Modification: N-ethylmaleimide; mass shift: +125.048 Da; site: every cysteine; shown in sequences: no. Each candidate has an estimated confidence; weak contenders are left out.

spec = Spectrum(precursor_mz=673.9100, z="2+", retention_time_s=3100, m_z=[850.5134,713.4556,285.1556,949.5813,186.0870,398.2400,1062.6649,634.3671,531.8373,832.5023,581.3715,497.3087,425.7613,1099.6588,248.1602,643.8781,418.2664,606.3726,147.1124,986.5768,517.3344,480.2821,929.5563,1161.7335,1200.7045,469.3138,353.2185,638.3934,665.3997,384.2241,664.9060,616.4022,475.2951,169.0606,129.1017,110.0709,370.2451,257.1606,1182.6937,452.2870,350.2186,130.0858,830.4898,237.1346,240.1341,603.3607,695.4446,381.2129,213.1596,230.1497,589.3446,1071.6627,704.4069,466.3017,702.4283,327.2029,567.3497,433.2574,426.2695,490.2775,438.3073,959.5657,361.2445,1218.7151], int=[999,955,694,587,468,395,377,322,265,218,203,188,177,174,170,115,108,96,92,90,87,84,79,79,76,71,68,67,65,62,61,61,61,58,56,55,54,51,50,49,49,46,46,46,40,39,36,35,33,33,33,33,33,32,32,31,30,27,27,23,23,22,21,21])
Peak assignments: {"147.1124": "y1 +K", "248.1602": "y2 +T", "361.2445": "y3 +L", "418.2664": "y4 +G", "517.3344": "y5 +V", "616.4022": "y6 +V", "713.4556": "y7 +P", "850.5134": "y8 +H", "425.7613": "y8++", "949.5813": "y9 +V", "475.2951": "y9++", "1062.6649": "y10 +L", "531.8373": "y10++", "1161.7335": "y11 +V", "581.3715": "y11++", "638.3934": "y12++ +N", "186.0870": "b2 +AN", "285.1556": "b3 +V", "398.2400": "b4 +L", "497.3087": "b5 +V", "634.3671": "b6 +H", "830.4898": "b8 +PV", "929.5563": "b9 +V", "986.5768": "b10 +G", "1099.6588": "b11 +L", "1200.7045": "b12 +T", "129.1017": "y1-H2O", "130.0858": "y1-NH3", "230.1497": "y2-H2O", "695.4446": "y7-H2O", "832.5023": "y8-H2O", "169.0606": "b2-NH3", "381.2129": "b4-NH3", "480.2821": "b5-NH3", "1182.6937": "b12-H2O", "257.1606": "a3", "370.2451": "a4", "469.3138": "a5", "606.3726": "a6", "1071.6627": "a11", "664.9060": "precursor-H2O++", "665.3997": "precursor-NH3++", "213.1596": "VL internal", "237.1346": "VH internal", "327.2029": "NVL internal", "350.2186": "LVH internal", "353.2185": "PVVG internal", "426.2695": "NVLV internal", "433.2574": "VHPV internal", "466.3017": "PVVGL internal", "567.3497": "PVVGLT internal", "110.0709": "Imm-H"}
Assignment: ANVLVHPVVGLTK
P(correct): 0.99
PTMs: none; Elemental formula: C62H107N17O16; Monoisotopic mass: 1345.8082 Da; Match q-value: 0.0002; Precursor neutral mass: 1345.805 Da; Stretches of unproven order: none

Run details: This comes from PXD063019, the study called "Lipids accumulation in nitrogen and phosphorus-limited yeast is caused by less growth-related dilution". Species in the dataset: Yarrowia lipolytica and Rhodotorula toruloides. Recorded for this sample: strain: IFO0880; material: cells; method: label-free data-dependent acquisition, Orbitrap Fusion Lumos. Digestion protease: trypsin. Note that fragmentation was by HCD.